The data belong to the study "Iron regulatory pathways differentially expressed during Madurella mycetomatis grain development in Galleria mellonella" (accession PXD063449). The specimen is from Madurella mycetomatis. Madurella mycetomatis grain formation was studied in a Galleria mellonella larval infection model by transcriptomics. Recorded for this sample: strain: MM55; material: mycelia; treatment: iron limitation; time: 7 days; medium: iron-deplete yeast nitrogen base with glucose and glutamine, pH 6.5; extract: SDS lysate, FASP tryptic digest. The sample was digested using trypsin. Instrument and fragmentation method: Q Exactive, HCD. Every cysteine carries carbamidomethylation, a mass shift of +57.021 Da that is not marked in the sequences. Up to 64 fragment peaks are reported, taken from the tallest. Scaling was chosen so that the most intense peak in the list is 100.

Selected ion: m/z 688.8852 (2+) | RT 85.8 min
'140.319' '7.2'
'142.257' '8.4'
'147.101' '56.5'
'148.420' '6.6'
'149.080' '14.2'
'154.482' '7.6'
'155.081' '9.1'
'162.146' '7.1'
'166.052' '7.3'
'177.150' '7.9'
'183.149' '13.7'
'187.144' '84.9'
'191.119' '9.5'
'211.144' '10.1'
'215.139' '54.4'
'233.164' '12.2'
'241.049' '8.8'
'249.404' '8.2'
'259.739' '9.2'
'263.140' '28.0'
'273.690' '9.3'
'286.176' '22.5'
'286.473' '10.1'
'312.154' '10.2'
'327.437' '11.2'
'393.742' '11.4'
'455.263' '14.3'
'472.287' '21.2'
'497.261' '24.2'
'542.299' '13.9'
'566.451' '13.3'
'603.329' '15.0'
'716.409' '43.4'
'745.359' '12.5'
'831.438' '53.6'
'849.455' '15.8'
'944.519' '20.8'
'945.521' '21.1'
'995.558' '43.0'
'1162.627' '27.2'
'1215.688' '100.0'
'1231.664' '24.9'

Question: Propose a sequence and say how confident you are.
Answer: TLAFLDIMPLSR (near certain)

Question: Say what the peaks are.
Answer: y4 (472.287) | y5 (603.329) | y6 (716.409) | y7 (831.438) | y8 (944.519) | y10 (1162.627) | b2 (215.139) | b3 (286.176) | y4-17 (455.263) | a2 (187.144) | y8+i (945.521)

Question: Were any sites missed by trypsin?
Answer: Missed cleavages: none.